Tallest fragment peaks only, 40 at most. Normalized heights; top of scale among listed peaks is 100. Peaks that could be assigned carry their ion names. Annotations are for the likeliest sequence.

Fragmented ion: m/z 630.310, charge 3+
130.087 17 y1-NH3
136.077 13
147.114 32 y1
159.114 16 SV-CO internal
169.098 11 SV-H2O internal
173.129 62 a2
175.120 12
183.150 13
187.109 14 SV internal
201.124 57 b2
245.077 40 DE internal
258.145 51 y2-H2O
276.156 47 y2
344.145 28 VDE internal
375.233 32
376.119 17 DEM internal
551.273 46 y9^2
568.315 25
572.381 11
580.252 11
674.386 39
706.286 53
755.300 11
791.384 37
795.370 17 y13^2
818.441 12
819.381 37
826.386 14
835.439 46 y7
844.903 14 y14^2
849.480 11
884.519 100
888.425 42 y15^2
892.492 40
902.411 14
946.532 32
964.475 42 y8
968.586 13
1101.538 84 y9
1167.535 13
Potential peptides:
1. LSVDEMIHEAQNFVEK - almost certain
Modified residues: none
Theoretical neutral mass: 1887.9037 Da
Intensity explained: 56%
Organism: Homo sapiens
Order not shown by the fragments: D4-I7, A10-V14

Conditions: This sample is of Homo sapiens origin. Recorded for this sample: material: colon mucosa biopsy; clinical group: rheumatoid arthritis, gastrointestinal healthy; method: label-free LC-MS/MS, Q Exactive Plus, positive DDA. Cleaved with trypsin. The experiment used HCD for fragmentation.